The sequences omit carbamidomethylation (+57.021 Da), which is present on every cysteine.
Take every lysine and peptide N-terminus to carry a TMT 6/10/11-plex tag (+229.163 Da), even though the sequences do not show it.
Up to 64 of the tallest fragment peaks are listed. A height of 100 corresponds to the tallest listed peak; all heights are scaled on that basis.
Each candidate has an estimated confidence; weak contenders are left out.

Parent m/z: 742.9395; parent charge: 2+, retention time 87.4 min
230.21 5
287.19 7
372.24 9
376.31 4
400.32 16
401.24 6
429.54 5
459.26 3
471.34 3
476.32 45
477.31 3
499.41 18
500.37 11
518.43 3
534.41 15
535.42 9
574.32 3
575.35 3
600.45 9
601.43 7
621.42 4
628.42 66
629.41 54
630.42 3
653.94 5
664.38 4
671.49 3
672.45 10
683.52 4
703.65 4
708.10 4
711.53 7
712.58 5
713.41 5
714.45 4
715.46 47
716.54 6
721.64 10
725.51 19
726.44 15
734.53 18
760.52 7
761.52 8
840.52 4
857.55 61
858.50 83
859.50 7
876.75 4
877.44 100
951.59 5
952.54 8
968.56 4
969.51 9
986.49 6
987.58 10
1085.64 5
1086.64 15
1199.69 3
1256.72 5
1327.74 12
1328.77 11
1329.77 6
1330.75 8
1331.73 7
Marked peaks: 376.31 [y1] | 534.41 [y3] | 760.52 [y5] | 857.55 [y6] | 429.54 [y6^2] | 986.49 [y7] | 1085.64 [y8] | 287.19 [b1] | 400.32 [b2] | 499.41 [b3] | 628.42 [b4] | 725.51 [b5] | 951.59 [b7] | 840.52 [y6-17] | 968.56 [y7-18] | 969.51 [y7-17] | 372.24 [a2] | 471.34 [a3] | 600.45 [a4]
Peptide matches:
  GIVEPPEGTK (prob. 0.99)
Modifications: only the fixed ones
Calculated mass: 1483.8652 Da
Bonds covered: 7 of 9
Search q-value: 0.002
Protein match: Cytidine monophosphate-N-acetylneuraminic acid hydroxylase (Cmah, Q61419)
Location: 419-428
Order not fixed by the main ion series: P6-E7, G8-T9

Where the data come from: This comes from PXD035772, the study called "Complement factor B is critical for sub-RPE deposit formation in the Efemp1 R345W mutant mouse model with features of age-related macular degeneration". The origin of the sample is Mus musculus. The digesting enzyme was trypsin. The fragmentation method was CID, and the measurements were made on Orbitrap Fusion Lumos. Fragment tolerance: 0.5 m/z.